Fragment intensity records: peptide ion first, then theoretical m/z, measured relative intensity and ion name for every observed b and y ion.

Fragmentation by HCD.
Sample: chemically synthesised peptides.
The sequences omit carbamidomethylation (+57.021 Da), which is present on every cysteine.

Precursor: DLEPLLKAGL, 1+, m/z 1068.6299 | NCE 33
1. 132.102/2 [y1]
2. 229.118/43 [b2]
3. 260.160/4 [y3]
4. 358.161/54 [b3]
5. 388.255/100 [y4]
6. 455.214/68 [b4]
7. 501.340/41 [y5]
8. 568.298/62 [b5]
9. 614.424/2 [y6]
10. 681.382/53 [b6]
11. 711.476/77 [y7]
12. 809.477/3 [b7]
13. 880.514/63 [b8]
14. 937.535/20 [b9]
15. 953.603/7 [y9]

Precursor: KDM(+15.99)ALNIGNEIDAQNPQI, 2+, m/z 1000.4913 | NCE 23
1. 260.160/3 [y2]
2. 357.213/100 [y3]
3. 391.165/1 [b3]
4. 462.202/2 [b4]
5. 471.256/20 [y4]
6. 575.286/9 [b5]
7. 599.315/5 [y5]
8. 670.352/4 [y6]
9. 689.329/4 [b6]
10. 765.367/2 [b14 2+]
11. 785.379/7 [y7]
12. 802.413/15 [b7]
13. 822.388/8 [b15 2+]
14. 859.434/2 [b8]
15. 870.915/4 [b16 2+]
16. 898.463/2 [y8]
17. 934.944/9 [b17 2+]
18. 973.477/3 [b9]
19. 1102.520/4 [b10]
20. 1198.570/7 [y11]
21. 1215.604/8 [b11]
22. 1330.631/3 [b12]
23. 1401.668/3 [b13]
24. 1425.697/2 [y13]
25. 1529.726/4 [b14]
26. 1643.769/5 [b15]

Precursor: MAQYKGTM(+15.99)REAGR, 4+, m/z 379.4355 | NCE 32
1. 175.119/19 [y1]
2. 203.085/9 [b2]
3. 232.140/7 [y2]
4. 279.473/5 [y7 3+]
5. 303.178/24 [y3]
6. 368.182/5 [y6 2+]
7. 395.533/8 [y10 3+]
8. 418.706/6 [y7 2+]
9. 432.220/49 [y4]
10. 438.219/18 [y11 3+]
11. 447.217/100 [y8 2+]
12. 461.898/21 [y12 3+]
13. 511.264/56 [y9 2+]
14. 592.796/74 [y10 2+]

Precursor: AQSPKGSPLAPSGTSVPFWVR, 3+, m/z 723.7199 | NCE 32
1. 175.119/9 [y1]
2. 200.103/12 [b2]
3. 274.187/3 [y2]
4. 287.135/4 [b3]
5. 352.698/7 [y5 2+]
6. 377.198/16 [b8 2+]
7. 384.188/1 [b4]
8. 402.232/1 [y6 2+]
9. 433.740/5 [b9 2+]
10. 460.267/7 [y3]
11. 469.259/5 [b10 2+]
12. 517.785/3 [b11 2+]
13. 569.304/1 [b6]
14. 607.335/5 [y4]
15. 616.825/35 [y11 2+]
16. 640.336/2 [b14 2+]
17. 656.336/13 [b7]
18. 704.388/100 [y5]
19. 803.456/16 [y6]
20. 866.473/18 [b9]
21. 890.488/23 [y7]
22. 937.510/61 [b10]
23. 985.528/2 [y19 2+]
24. 991.536/12 [y8]
25. 1048.557/21 [y9]
26. 1049.558/10 [y20 2+]
27. 1121.595/2 [b12]
28. 1135.589/22 [y10]
29. 1232.642/24 [y11]

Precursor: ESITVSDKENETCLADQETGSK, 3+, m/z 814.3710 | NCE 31
1. 147.113/23 [y1]
2. 217.082/81 [b2]
3. 234.145/11 [y2]
4. 291.166/22 [y3]
5. 330.166/24 [b3]
6. 392.214/36 [y4]
7. 431.214/21 [b4]
8. 521.257/21 [y5]
9. 530.282/43 [b5]
10. 649.315/34 [y6]
11. 764.342/69 [y7]
12. 835.379/100 [y8]
13. 948.463/50 [y9]
14. 956.415/39 [y17 2+]
15. 1005.950/18 [y18 2+]
16. 1056.474/36 [y19 2+]
17. 1108.494/38 [y10]
18. 1113.016/18 [y20 2+]
19. 1209.542/29 [y11]
20. 1581.670/9 [y14]

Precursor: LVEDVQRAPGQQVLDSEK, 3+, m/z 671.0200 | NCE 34
1. 147.113/16 [y1]
2. 213.160/35 [b2]
3. 276.155/6 [y2]
4. 342.202/3 [b3]
5. 363.187/30 [y3]
6. 420.732/2 [b7 2+]
7. 457.229/4 [b4]
8. 478.214/21 [y4]
9. 550.783/5 [y10 2+]
10. 556.298/2 [b5]
11. 591.298/22 [y5]
12. 664.352/8 [y12 2+]
13. 690.367/10 [y6]
14. 728.381/20 [y13 2+]
15. 777.915/23 [y14 2+]
16. 818.425/6 [y7]
17. 835.429/32 [y15 2+]
18. 899.950/100 [y16 2+]
19. 911.495/5 [b8]
20. 949.484/16 [y17 2+]
21. 1003.505/5 [y9]
22. 1100.558/11 [y10]
23. 1171.595/4 [y11]

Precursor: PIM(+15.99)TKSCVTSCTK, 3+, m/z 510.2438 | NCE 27
1. 147.113/7 [y1]
2. 211.144/21 [b2]
3. 248.160/3 [y2]
4. 358.180/6 [b3]
5. 408.191/2 [y3]
6. 417.696/7 [b7 2+]
7. 459.227/4 [b4]
8. 467.230/6 [b8 2+]
9. 495.223/9 [y4]
10. 535.752/4 [y9 2+]
11. 586.276/17 [y10 2+]
12. 596.271/25 [y5]
13. 659.794/100 [y11 2+]
14. 691.809/2 [b12 2+]
15. 695.339/11 [y6]
16. 716.336/41 [y12 2+]
17. 855.370/4 [y7]
18. 942.402/6 [y8]

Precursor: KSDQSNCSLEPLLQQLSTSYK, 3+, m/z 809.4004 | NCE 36
1. 147.113/57 [y1]
2. 199.108/14 [y3 2+]
3. 310.176/49 [y2]
4. 331.161/14 [b3]
5. 397.208/45 [y3]
6. 459.220/12 [b4]
7. 498.256/49 [y4]
8. 546.252/13 [b5]
9. 585.288/100 [y5]
10. 639.359/34 [y11 2+]
11. 660.295/14 [b6]
12. 698.372/51 [y6]
13. 820.325/17 [b7]
14. 826.430/61 [y7]
15. 907.357/63 [b8]
16. 954.489/82 [y8]
17. 1020.441/46 [b9]
18. 1067.573/89 [y9]
19. 1149.484/79 [b10]
20. 1180.657/19 [y10]
21. 1277.710/84 [y11]
22. 1359.621/16 [b12]

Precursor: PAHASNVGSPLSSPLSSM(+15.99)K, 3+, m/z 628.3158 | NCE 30
1. 147.113/8 [y1]
2. 169.097/7 [b2]
3. 289.638/6 [b6 2+]
4. 294.148/6 [y2]
5. 306.156/7 [b3]
6. 339.172/10 [b7 2+]
7. 339.678/36 [y6 2+]
8. 367.683/11 [b8 2+]
9. 377.193/8 [b4]
10. 381.180/9 [y3]
11. 383.194/10 [y7 2+]
12. 411.199/19 [b9 2+]
13. 459.725/27 [b10 2+]
14. 464.225/7 [b5]
15. 468.212/19 [y4]
16. 516.267/8 [b11 2+]
17. 531.779/100 [y10 2+]
18. 559.783/4 [b12 2+]
19. 575.295/10 [y11 2+]
20. 578.268/26 [b6]
21. 581.296/8 [y5]
22. 603.299/3 [b13 2+]
23. 677.337/28 [b7]
24. 678.349/87 [y6]
25. 734.358/28 [b8]
26. 765.381/40 [y7]
27. 795.400/3 [b17 2+]
28. 821.390/99 [b9]
29. 852.413/98 [y8]
30. 965.497/22 [y9]
31. 1031.527/7 [b11]
32. 1062.550/35 [y10]
33. 1118.559/2 [b12]
34. 1149.582/3 [y11]
35. 1205.591/3 [b13]
36. 1206.604/6 [y12]

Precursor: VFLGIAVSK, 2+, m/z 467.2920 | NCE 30
1. 147.113/44 [y1]
2. 234.145/100 [y2]
3. 247.144/6 [b2]
4. 333.213/47 [y3]
5. 360.228/7 [b3]
6. 601.371/31 [b6]
7. 700.439/16 [b7]
8. 787.471/6 [b8]

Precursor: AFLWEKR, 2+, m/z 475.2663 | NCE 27
1. 175.119/10 [y1]
2. 219.113/61 [b2]
3. 303.214/23 [y2]
4. 309.672/10 [y4 2+]
5. 332.197/13 [b3]
6. 366.214/71 [y5 2+]
7. 432.257/27 [y3]
8. 439.748/37 [y6 2+]
9. 518.276/2 [b4]
10. 618.336/100 [y4]
11. 647.319/3 [b5]
12. 731.420/85 [y5]
13. 878.488/4 [y6]

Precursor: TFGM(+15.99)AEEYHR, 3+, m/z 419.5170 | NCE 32
1. 175.119/56 [y1]
2. 249.123/10 [b2]
3. 306.145/4 [b3]
4. 312.178/28 [y2]
5. 402.685/13 [y6 2+]
6. 453.180/3 [b4]
7. 475.241/44 [y3]
8. 476.203/4 [y7 2+]
9. 504.714/16 [y8 2+]
10. 604.284/53 [y4]
11. 733.326/53 [y5]
12. 804.363/100 [y6]

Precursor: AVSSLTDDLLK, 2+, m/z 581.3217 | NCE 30
1. 147.113/17 [y1]
2. 171.113/44 [b2]
3. 258.145/11 [b3]
4. 260.197/6 [y2]
5. 373.281/5 [y3]
6. 488.308/3 [y4]
7. 496.269/4 [y9 2+]
8. 559.309/3 [b6]
9. 603.335/9 [y5]
10. 704.383/37 [y6]
11. 817.467/20 [y7]
12. 904.499/23 [y8]
13. 991.531/100 [y9]

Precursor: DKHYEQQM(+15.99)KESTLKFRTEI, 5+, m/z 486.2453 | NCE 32
1. 132.102/45 [y1]
2. 191.098/27 [b3 2+]
3. 244.129/16 [b2]
4. 272.629/2 [b4 2+]
5. 333.184/4 [y5 2+]
6. 337.151/11 [b5 2+]
7. 381.188/36 [b3]
8. 397.232/24 [y6 2+]
9. 401.180/11 [b6 2+]
10. 402.185/2 [b9 3+]
11. 445.200/7 [b10 3+]
12. 453.774/7 [y7 2+]
13. 465.209/17 [b7 2+]
14. 500.269/4 [y12 3+]
15. 504.298/5 [y8 2+]
16. 507.893/2 [b12 3+]
17. 518.293/23 [y4]
18. 538.727/4 [b8 2+]
19. 544.251/9 [b4]
20. 547.814/26 [y9 2+]
21. 585.642/4 [y14 3+]
22. 602.774/3 [b9 2+]
23. 612.335/21 [y10 2+]
24. 628.656/4 [y15 3+]
25. 665.362/100 [y5]
26. 673.294/5 [b5]
27. 676.383/10 [y11 2+]
28. 710.812/3 [b11 2+]
29. 761.336/4 [b12 2+]
30. 793.457/26 [y6]
31. 801.353/3 [b6]
32. 817.878/2 [b13 2+]
33. 906.541/4 [y7]
34. 1094.620/2 [y9]